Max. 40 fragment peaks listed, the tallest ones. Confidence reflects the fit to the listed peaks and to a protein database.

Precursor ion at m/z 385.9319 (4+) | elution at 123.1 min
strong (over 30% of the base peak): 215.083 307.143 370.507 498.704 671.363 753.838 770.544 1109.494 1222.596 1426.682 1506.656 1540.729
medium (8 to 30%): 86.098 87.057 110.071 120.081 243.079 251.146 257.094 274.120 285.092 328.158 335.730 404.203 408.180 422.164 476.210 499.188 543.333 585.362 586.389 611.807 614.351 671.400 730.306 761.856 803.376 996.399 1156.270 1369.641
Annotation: y2 (307.143), y3 (422.164), y6 (730.306), y8 (996.399), y8 2+ (498.704), y9 (1109.494), y9 3+ (370.507), y10 (1222.596), y10 2+ (611.807), y10 3+ (408.180), y11 (1369.641), y12 (1426.682), y12 3+ (476.210), a1 (87.057), immonium L/I (86.098), immonium H (110.071), immonium F (120.081)
Potential peptides:
- NGFILHENGHDC(+57.02)K, near certain, 98%
Formula: C65H97N21O21S | Error: +6.2 ppm | Intensity explained: 43% | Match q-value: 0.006

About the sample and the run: In terms of species, the sample is from Xenopus laevis. Digestion of the proteins employed trypsin.